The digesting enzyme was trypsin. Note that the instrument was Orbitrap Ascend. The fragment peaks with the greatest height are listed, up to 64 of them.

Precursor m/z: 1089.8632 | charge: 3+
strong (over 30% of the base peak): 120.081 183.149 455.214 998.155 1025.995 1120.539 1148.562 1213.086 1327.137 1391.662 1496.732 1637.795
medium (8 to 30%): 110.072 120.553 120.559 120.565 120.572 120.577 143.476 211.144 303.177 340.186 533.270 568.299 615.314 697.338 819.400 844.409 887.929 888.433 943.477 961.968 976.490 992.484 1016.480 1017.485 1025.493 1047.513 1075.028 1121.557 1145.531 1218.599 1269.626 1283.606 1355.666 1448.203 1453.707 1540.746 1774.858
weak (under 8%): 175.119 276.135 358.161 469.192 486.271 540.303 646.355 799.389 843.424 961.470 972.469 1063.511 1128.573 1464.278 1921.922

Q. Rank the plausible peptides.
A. AGFPLEDLEFVQFHPSGIYGSGC[Carbamidomethyl]LITEGAR - 99%

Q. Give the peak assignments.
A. 175.119 y(1) | 303.177 y(3) | 533.270 y(5) | 646.355 y(6) | 976.490 y(9) | 1063.511 y(10) | 1120.539 y(11) | 1283.606 y(12) | 1453.707 y(14) | 1540.746 y(15) | 1637.795 y(16) | 819.400 y(16)²⁺ | 1774.858 y(17) | 887.929 y(17)²⁺ | 1921.922 y(18) | 961.470 y(18)²⁺ | 1025.493 y(19)²⁺ | 1075.028 y(20)²⁺ | 1148.562 y(21)²⁺ | 1213.086 y(22)²⁺ | 1269.626 y(23)²⁺ | 1327.137 y(24)²⁺ | 1391.662 y(25)²⁺ | 1448.203 y(26)²⁺ | 1496.732 y(27)²⁺ | 998.155 y(27)³⁺ | 276.135 b(3) | 486.271 b(5) | 615.314 b(6) | 843.424 b(8) | 972.469 b(9) | 1218.599 b(11) | 1016.480 y(19)-H2O²⁺ | 183.149 internal PL-CO | 211.144 internal PL | 340.186 internal PLE | 358.161 internal LED | 455.214 internal PLED | 568.299 internal PLEDL | 697.338 internal PLEDLE | 110.072 H immonium | 120.081 F immonium | 888.433 y(17)²⁺+i | 961.968 y(18)²⁺+i | 1025.995 y(19)²⁺+i